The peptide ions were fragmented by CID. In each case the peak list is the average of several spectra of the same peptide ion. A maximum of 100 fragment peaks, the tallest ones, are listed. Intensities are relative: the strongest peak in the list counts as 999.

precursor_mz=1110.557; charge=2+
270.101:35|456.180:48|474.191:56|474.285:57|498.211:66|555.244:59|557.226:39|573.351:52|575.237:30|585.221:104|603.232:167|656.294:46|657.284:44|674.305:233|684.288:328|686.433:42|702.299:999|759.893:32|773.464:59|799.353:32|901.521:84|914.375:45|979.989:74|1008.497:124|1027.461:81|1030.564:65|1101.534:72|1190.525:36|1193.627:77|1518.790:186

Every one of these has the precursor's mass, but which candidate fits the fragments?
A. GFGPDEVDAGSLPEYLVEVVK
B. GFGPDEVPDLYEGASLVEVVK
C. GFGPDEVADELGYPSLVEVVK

B - GFGPDEVPDLYEGASLVEVVK.

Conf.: very high, 99%
Peak identities: 270.101 -> int. GPD; 456.180 -> b5-H2O; 474.191 -> b5; 474.285 -> y4; 573.351 -> y5; 575.237 -> a6; 585.221 -> b6-H2O; 603.232 -> b6; 674.305 -> a7; 684.288 -> b7-H2O; 686.433 -> y6; 702.299 -> b7; 759.893 -> y14 2+; 773.464 -> y7; 799.353 -> b8; 901.521 -> y9; 914.375 -> b9; 979.989 -> y18 2+; 1008.497 -> y19 2+; 1027.461 -> b10; 1030.564 -> y10; 1101.534 -> precursor-H2O 2+; 1190.525 -> b11; 1193.627 -> y11; 1518.790 -> y14